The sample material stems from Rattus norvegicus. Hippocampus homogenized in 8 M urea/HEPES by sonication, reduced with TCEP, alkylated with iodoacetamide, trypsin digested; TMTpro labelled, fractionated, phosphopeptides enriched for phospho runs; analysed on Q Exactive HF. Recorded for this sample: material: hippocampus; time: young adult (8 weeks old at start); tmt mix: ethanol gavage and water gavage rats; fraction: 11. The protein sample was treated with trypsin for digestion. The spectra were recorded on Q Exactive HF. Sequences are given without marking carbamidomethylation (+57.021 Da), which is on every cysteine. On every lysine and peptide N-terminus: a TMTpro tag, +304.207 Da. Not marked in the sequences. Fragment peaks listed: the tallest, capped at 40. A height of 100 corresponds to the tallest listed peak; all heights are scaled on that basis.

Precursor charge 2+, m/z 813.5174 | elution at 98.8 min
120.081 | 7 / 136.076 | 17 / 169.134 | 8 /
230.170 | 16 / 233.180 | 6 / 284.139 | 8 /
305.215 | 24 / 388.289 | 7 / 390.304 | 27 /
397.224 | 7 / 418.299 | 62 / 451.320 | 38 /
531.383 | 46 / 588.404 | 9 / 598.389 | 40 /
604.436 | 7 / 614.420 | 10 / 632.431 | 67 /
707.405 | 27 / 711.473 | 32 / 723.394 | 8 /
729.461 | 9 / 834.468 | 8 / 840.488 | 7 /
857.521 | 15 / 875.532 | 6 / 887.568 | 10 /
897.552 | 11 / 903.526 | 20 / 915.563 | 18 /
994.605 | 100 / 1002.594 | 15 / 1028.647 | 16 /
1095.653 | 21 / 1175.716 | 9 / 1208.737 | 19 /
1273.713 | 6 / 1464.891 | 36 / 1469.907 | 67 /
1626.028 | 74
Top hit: ILTPWLFK (almost certain, 99%)
Modifications: only the fixed ones
Formula: C69[13C]14H130N12[15N]4O16
Explained intensity: 70%
Backbone bonds with an ion: 7 of 7
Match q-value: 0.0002
Protein's organism: Rattus norvegicus
Measured neutral mass: 1625.020 Da
Peaks accounted for: 120.08 is imm F; 284.14 is int PW; 305.22 is whole tag; 390.30 is a1; 397.22 is int PWL; 418.30 is b1; 451.32 is y1; 531.38 is b2; 598.39 is y2; 604.44 is a3; 614.42 is b3-H2O; 632.43 is b3; 711.47 is y3; 887.57 is a5; 897.55 is y4; 915.56 is b5; 994.61 is y5; 1028.65 is b6; 1095.65 is y6; 1175.72 is b7; 1208.74 is y7; 1626.03 is p